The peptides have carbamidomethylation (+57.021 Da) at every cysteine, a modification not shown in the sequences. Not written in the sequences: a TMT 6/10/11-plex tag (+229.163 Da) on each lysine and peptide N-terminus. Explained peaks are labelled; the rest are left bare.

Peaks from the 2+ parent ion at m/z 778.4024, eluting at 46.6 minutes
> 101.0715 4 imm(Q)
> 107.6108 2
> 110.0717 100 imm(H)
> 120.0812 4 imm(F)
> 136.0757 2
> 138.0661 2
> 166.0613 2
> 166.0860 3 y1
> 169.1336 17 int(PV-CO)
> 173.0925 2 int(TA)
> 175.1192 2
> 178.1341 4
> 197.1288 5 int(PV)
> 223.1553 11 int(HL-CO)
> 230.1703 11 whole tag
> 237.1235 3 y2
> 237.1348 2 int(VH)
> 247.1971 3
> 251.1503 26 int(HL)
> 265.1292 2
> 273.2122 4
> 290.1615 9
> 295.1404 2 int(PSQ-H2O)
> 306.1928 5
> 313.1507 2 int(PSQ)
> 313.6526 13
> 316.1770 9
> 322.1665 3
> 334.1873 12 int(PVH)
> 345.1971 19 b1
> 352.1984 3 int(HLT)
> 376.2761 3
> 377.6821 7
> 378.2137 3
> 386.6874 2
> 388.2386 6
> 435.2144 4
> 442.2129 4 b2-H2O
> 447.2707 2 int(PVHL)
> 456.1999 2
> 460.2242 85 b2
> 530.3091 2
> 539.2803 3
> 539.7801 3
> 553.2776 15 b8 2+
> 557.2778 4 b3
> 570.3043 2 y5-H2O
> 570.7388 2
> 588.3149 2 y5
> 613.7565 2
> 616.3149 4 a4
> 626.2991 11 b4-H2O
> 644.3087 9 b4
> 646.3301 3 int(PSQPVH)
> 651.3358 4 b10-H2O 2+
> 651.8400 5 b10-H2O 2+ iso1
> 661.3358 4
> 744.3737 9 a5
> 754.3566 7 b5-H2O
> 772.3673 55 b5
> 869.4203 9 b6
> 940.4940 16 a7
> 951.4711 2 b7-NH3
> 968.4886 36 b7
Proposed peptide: DDPSQPVHLTAF (very strong, 99%)
Modifications: only the fixed ones; Calculated monoisotopic mass: 1554.7881 Da; Precursor error: +1.4 ppm; Bond coverage: 10 of 11; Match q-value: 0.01; Protein match: Large ribosomal subunit protein uL3-like (Rpl3l, E9PWZ3); Location: 35-46; Species: Mus musculus; Observed mass: 1554.790 Da; Cleavage: one end was not made by the enzyme; Stretches of unproven order: L9-T10

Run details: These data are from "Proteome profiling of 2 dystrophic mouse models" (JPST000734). Source species: Mus musculus. Conditions of this sample: strain: C57BL/6 background; material: tibialis anterior muscle; health: mixed: healthy and Duchenne muscular dystrophy models; time: 80 weeks of age; multiplexed genotypes: wild type, mdx, mdx52 (3 mice each); fraction: IEF fraction 13. Peptides were produced with trypsin as the protease. Fragmentation was carried out by HCD, with Q Exactive as the instrument.